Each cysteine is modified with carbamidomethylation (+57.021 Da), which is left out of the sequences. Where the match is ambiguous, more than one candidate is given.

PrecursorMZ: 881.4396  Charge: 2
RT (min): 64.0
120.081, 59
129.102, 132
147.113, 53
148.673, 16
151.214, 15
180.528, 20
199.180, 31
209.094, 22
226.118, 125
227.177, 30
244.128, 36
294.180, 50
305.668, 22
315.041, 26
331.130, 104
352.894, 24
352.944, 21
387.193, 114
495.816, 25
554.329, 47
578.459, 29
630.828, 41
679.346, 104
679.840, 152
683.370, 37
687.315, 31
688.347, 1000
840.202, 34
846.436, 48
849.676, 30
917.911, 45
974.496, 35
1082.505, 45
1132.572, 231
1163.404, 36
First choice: TERDKGTQYELFFK 99%
Mass error: -4.9 ppm | Explained intensity: 74% | Bond coverage: 9 of 13 | Source protein: Chondroitin sulfate N-acetylgalactosaminyltransferase 2 (CSGALNACT2, Q8N6G5) | Species: Homo sapiens
Ion assignments: 120.081 imm(F), 129.102 y1-H2O, 147.113 y1, 244.128 internal DK, 294.180 y2, 387.193 b3, 554.329 y4, 630.828 y10++, 679.346 y11-H2O++, 679.840 y11-NH3++, 683.370 y5, 688.347 y11++, 846.436 y6, 974.496 y7, 1132.572 y9

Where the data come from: Sample: Homo sapiens. Digested with trypsin. These are HCD spectra.